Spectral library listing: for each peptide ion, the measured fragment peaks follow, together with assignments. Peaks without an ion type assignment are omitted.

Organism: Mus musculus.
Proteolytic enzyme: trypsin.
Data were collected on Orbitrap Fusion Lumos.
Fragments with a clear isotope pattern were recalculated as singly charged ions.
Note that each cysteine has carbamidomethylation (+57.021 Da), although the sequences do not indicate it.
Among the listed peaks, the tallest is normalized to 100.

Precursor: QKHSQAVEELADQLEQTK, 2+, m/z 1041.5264
239.149	2	b(2)-H2O
376.215	2	y(3)
746.404	4	y(6)
762.388	1	b(7)-NH3
861.429	2	y(7)
932.467	4	y(8)
1045.550	1	y(9)
1174.596	2	y(10)
1303.633	7	y(11)
1402.700	3	y(12)
1473.741	5	y(13)
1688.830	7	y(15)
1807.880	2	y(16)-H2O
1825.888	24	y(16)
1936.942	2	y(17)-NH3
2082.038	100	parent
Estimated confidence: very high, 99%